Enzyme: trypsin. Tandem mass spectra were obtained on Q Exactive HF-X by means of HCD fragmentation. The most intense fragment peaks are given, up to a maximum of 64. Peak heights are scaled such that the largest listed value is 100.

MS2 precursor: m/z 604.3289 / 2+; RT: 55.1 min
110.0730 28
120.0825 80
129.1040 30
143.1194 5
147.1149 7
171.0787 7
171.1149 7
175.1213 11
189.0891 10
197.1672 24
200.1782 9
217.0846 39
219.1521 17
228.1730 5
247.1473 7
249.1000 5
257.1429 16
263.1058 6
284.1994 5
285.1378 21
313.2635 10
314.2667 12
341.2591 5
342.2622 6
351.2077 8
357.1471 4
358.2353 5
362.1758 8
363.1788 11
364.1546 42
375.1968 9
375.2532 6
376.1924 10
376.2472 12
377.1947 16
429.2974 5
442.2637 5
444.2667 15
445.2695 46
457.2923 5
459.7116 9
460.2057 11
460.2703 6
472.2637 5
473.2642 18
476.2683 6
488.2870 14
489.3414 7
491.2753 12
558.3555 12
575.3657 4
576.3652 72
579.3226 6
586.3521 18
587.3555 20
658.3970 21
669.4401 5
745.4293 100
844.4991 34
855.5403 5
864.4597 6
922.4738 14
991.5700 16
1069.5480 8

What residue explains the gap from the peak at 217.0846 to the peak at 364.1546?
A residue mass of 147.0684, that of phenylalanine (F), matches the observed gap of 147.0700.

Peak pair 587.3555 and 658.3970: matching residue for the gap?
The distance between the peaks is 71.0415, which fits the residue mass of alanine (A), 71.0371.

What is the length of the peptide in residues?
Residues: 11.

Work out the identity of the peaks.
immonium F (120.0825) | y(1) (175.1213) | a(2) (189.0891) | b(2) (217.0846) | AVL internal (284.1994) | DFV internal (362.1758) | b(3) (364.1546) | y(4) (488.2870) | y(5) (587.3555) | y(6) (658.3970) | y(7) (745.4293) | y(8) (844.4991) | y(9) (991.5700)

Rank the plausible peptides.
* TDFVSAVLAER (99%)

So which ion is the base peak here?
m/z 745.4293 is identified as y(7), representing the last 7 residues (SAVLAER), charge 1+.

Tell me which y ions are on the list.
y1, y4, y5, y6, y7, y8 and y9.